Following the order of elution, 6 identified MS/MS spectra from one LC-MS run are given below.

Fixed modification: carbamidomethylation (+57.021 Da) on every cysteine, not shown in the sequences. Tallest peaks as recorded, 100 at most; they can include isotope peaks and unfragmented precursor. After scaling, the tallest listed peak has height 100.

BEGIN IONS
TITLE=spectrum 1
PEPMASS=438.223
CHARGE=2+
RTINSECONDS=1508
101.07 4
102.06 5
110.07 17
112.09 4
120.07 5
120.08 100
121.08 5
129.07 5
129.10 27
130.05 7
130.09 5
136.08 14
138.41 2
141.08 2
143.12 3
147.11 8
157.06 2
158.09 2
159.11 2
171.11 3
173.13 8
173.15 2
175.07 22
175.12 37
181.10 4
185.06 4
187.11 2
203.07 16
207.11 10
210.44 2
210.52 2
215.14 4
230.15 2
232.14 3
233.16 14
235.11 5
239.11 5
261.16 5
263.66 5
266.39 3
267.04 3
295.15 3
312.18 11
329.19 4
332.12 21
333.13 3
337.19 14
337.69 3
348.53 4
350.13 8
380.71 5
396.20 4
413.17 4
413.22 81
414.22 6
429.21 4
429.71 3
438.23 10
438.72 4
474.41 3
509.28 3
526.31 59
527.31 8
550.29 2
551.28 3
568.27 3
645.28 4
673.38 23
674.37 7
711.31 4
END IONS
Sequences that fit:
1) DSFITHR - 99%
Observed mass: 874.431 Da | Residues the ladder does not order: none
Assignments: y_1 = 175.12 | y_2 = 312.18 | y_3 = 413.22 | y_4 = 526.31 | y_4++ = 263.66 | y_5 = 673.38 | y_5++ = 337.19 | y_6++ = 380.71 | b_2 = 203.07 | b_3 = 350.13 | y_1-NH3 = 158.09 | y_2-NH3 = 295.15 | y_3-NH3 = 396.20 | y_4-NH3 = 509.28 | b_2-H2O = 185.06 | b_3-H2O = 332.12 | a_2 = 175.07 | p-H2O++ = 429.21 | internal SF-CO = 207.11 | internal IT = 215.14 | internal FI-CO = 233.16 | internal SF = 235.11 | internal TH = 239.11 | internal FI = 261.16 | imm. H = 110.07 | imm. R-NH3 = 112.09 | imm. F = 120.08 | imm. F iso1 = 121.08 | b_3-H2O iso1 = 333.13 | y_5++ iso1 = 337.69 | y_3 iso1 = 414.22 | p-H2O++ iso1 = 429.71 | y_4 iso1 = 527.31

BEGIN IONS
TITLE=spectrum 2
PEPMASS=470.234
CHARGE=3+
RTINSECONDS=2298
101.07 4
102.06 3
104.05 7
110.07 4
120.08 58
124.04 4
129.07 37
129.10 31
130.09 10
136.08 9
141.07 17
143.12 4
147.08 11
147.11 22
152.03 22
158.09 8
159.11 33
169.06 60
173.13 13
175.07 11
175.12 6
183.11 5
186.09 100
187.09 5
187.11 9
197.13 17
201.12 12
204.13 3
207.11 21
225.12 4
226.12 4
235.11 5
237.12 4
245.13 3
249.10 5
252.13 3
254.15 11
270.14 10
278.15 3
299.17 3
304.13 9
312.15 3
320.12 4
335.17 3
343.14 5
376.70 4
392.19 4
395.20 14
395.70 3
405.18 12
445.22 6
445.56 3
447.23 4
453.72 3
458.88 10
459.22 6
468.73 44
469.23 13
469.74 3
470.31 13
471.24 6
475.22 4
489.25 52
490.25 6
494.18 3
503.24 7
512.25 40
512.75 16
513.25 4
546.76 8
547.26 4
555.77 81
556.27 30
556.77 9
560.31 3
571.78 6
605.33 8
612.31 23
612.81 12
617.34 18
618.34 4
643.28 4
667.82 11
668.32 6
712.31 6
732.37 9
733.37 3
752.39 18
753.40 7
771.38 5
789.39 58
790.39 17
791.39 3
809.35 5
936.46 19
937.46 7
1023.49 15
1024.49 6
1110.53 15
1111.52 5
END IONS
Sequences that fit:
1) GQISSFGDKPGGMK - 99%
Observed mass: 1407.680 Da | Residues the ladder does not order: G1-Q2
Assignments: y_1 = 147.11 | y_2 = 278.15 | y_3 = 335.17 | y_4 = 392.19 | y_5 = 489.25 | y_5++ = 245.13 | y_6 = 617.34 | y_7 = 732.37 | y_8 = 789.39 | y_8++ = 395.20 | y_9 = 936.46 | y_10 = 1023.49 | y_10++ = 512.25 | y_11 = 1110.53 | y_11++ = 555.77 | y_12++ = 612.31 | b_2 = 186.09 | b_3 = 299.17 | y_1-H2O = 129.10 | y_1-NH3 = 130.09 | y_8-H2O = 771.38 | y_10-H2O++ = 503.24 | y_11-H2O++ = 546.76 | y_13-NH3++ = 667.82 | b_2-NH3 = 169.06 | a_2 = 158.09 | internal SS-CO = 147.08 | internal IS-CO = 173.13 | internal SS = 175.07 | internal IS-H2O = 183.11 | internal IS = 201.12 | internal SF-CO = 207.11 | internal SF = 235.11 | internal FGD = 320.12 | internal PGGM = 343.14 | imm. Q = 101.07 | imm. M = 104.05 | imm. F = 120.08 | b_2 iso1 = 187.09 | y_8++ iso1 = 395.70 | y_5 iso1 = 490.25 | y_10++ iso1 = 512.75 | y_10++ iso2 = 513.25 | y_11-H2O++ iso1 = 547.26 | y_11++ iso1 = 556.27 | y_11++ iso2 = 556.77 | y_12++ iso1 = 612.81 | y_6 iso1 = 618.34 | y_13-NH3++ iso1 = 668.32 | y_7 iso1 = 733.37 | y_8 iso1 = 790.39 | y_8 iso2 = 791.39 | y_9 iso1 = 937.46 | y_10 iso1 = 1024.49 | y_11 iso1 = 1111.52

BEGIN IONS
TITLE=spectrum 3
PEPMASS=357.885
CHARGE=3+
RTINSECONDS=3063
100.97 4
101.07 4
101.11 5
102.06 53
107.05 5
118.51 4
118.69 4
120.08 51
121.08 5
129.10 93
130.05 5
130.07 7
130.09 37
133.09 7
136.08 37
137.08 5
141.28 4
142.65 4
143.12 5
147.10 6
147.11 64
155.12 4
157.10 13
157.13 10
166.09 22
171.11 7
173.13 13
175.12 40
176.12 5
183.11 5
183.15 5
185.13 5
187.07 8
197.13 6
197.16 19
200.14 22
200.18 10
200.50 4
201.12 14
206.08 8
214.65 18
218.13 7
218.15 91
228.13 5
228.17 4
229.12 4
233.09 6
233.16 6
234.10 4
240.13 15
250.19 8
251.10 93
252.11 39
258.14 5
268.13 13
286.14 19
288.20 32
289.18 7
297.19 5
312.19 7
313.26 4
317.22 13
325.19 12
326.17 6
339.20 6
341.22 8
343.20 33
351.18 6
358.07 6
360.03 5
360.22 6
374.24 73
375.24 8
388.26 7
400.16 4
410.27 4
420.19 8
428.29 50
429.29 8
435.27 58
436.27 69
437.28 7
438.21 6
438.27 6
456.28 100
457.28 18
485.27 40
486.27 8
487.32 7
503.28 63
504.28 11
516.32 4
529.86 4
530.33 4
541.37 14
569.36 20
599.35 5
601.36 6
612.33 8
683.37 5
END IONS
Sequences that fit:
1) KVDILEGVAK - 99%
Observed mass: 1070.633 Da | Residues the ladder does not order: K1-V2
Assignments: y_1 = 147.11 | y_2 = 218.15 | y_3 = 317.22 | y_4 = 374.24 | y_5 = 503.28 | b_2 = 228.17 | b_3 = 343.20 | b_4 = 456.28 | b_5 = 569.36 | y_1-H2O = 129.10 | y_1-NH3 = 130.09 | y_2-H2O = 200.14 | y_2-NH3 = 201.12 | y_5-H2O = 485.27 | b_3-H2O = 325.19 | b_3-NH3 = 326.17 | b_4-H2O = 438.27 | a_1 = 101.11 | a_2 = 200.18 | a_4 = 428.29 | a_5 = 541.37 | internal GVA = 228.13 | internal EGV-H2O = 268.13 | internal EGV = 286.14 | imm. E = 102.06 | y_4 iso1 = 375.24 | a_4 iso1 = 429.29 | b_4 iso1 = 457.28 | y_5-H2O iso1 = 486.27 | y_5 iso1 = 504.28

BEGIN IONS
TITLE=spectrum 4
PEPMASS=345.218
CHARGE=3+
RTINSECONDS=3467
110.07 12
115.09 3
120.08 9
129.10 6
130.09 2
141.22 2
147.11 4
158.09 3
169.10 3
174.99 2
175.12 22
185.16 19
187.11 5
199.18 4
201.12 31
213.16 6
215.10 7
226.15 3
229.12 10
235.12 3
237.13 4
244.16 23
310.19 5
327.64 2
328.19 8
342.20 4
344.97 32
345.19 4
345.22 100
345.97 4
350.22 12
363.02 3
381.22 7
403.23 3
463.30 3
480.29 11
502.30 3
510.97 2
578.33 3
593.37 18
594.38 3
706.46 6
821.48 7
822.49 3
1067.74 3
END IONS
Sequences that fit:
1) IVDLLVHPK - 99%
Observed mass: 1032.632 Da | Residues the ladder does not order: I1-V2
Assignments: y_1 = 147.11 | y_2 = 244.16 | y_3 = 381.22 | y_4 = 480.29 | y_5 = 593.37 | y_6 = 706.46 | y_7 = 821.48 | b_2 = 213.16 | y_1-H2O = 129.10 | y_1-NH3 = 130.09 | y_2-H2O = 226.15 | a_2 = 185.16 | internal VD-CO = 187.11 | internal DL-CO = 201.12 | internal VD = 215.10 | internal DL = 229.12 | internal HP = 235.12 | internal VH = 237.13 | internal DLL = 342.20 | internal LVH = 350.22 | internal LLVH = 463.30 | imm. H = 110.07 | y_5 iso1 = 594.38 | y_7 iso1 = 822.49

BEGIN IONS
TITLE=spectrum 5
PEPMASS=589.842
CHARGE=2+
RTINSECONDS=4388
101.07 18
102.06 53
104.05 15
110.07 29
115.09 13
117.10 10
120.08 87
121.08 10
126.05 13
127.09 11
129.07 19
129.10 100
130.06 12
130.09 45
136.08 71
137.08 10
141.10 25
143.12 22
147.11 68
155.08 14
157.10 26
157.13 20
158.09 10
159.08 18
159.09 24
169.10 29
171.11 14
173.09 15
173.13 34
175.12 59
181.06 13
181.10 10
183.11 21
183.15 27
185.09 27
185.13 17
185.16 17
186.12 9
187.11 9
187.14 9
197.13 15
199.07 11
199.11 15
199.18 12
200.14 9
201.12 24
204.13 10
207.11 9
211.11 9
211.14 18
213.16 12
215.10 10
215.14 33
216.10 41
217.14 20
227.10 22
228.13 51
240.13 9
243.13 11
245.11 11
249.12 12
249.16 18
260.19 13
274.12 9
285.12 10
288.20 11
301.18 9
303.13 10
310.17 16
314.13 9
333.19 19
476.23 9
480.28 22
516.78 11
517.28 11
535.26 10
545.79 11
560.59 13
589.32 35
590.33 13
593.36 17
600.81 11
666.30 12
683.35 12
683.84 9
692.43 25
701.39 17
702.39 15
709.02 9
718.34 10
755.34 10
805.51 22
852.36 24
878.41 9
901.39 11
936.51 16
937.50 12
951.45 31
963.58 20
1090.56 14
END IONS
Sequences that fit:
1) TNSALVIGIYK - 99%
Observed mass: 1177.669 Da | Residues the ladder does not order: T1-N2, G8-I9
Assignments: y_1 = 147.11 | y_2 = 310.17 | y_4 = 480.28 | y_5 = 593.36 | y_6 = 692.43 | y_7 = 805.51 | y_9 = 963.58 | b_2 = 216.10 | b_3 = 303.13 | y_1-H2O = 129.10 | y_1-NH3 = 130.09 | b_2-NH3 = 199.07 | b_3-H2O = 285.12 | imm. Y = 136.08 | imm. Y iso1 = 137.08

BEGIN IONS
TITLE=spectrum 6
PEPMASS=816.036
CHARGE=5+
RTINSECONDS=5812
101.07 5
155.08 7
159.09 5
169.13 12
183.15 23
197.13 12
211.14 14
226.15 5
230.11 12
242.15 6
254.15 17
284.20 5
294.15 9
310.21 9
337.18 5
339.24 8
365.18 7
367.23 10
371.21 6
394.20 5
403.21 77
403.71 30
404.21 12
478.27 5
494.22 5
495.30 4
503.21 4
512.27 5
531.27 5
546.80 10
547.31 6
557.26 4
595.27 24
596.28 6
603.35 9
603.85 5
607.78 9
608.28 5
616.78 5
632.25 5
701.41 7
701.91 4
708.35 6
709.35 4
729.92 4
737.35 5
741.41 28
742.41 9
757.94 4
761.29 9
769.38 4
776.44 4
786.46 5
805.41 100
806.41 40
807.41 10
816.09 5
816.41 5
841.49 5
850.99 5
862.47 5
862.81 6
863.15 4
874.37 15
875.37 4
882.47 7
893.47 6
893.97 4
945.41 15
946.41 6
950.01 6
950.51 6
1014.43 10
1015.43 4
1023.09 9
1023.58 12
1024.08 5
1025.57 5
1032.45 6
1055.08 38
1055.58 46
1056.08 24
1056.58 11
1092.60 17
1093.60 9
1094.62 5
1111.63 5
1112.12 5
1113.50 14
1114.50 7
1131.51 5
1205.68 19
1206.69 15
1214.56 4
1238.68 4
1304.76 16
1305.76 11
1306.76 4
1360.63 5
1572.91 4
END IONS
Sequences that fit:
1) AGDSTAEELASVTQLQGPVLPIISERPAVELVPITAEM(ox)K - 99%
Observed mass: 4075.144 Da | Residues the ladder does not order: A1-A6, T13-Q14, L15-V19, P21-I22, S24-V32, A36-E37, M38-K39
Assignments: y_2 = 294.15 | y_4 = 494.22 | y_5 = 595.27 | y_6 = 708.35 | y_7 = 805.41 | y_7++ = 403.21 | y_16++ = 893.47 | y_17++ = 950.01 | y_19++ = 1055.08 | y_20++ = 1111.63 | y_20+++ = 741.41 | b_6 = 503.21 | b_7 = 632.25 | b_8 = 761.29 | b_9 = 874.37 | b_10 = 945.41 | b_11 = 1032.45 | b_12 = 1131.51 | b_14 = 1360.63 | y_5-CH4SO = 531.27 | y_7-CH4SO++ = 371.21 | y_7-H2O++ = 394.20 | y_14-H2O++ = 776.44 | y_19-CH4SO++ = 1023.09 | b_11-H2O = 1014.43 | b_12-H2O = 1113.50 | b_13-H2O = 1214.56 | a_2 = 101.07 | internal GP = 155.08 | internal PV-CO = 169.13 | internal LP-CO = 183.15 | internal PV = 197.13 | internal LP = 211.14 | internal TQ = 230.11 | internal QL = 242.15 | internal GPV = 254.15 | internal PVL = 310.21 | internal GPVL = 367.23 | y_7++ iso1 = 403.71 | y_7++ iso2 = 404.21 | y_5 iso1 = 596.28 | y_7 iso1 = 806.41 | y_7 iso2 = 807.41 | b_9 iso1 = 875.37 | y_16++ iso1 = 893.97 | b_10 iso1 = 946.41 | y_17++ iso1 = 950.51 | b_11-H2O iso1 = 1015.43 | y_19-CH4SO++ iso1 = 1023.58 | y_19-CH4SO++ iso2 = 1024.08 | y_19++ iso1 = 1055.58 | y_19++ iso2 = 1056.08 | y_19++ iso3 = 1056.58 | y_20++ iso1 = 1112.12 | b_12-H2O iso1 = 1114.50

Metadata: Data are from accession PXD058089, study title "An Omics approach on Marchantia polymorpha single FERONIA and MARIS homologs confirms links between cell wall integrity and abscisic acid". Sampled organism(s): Marchantia polymorpha. Recorded for this sample: run type: fraction series; material: thallus with rhizoids; pooled conditions: Tak-1, Tak-2, Mpfer-1, Mpmri-1; extract: strong cation exchange fractionation; fraction: SCX fraction 8. The proteins had been digested by trypsin. Spectra were recorded on Q Exactive Plus using HCD fragmentation.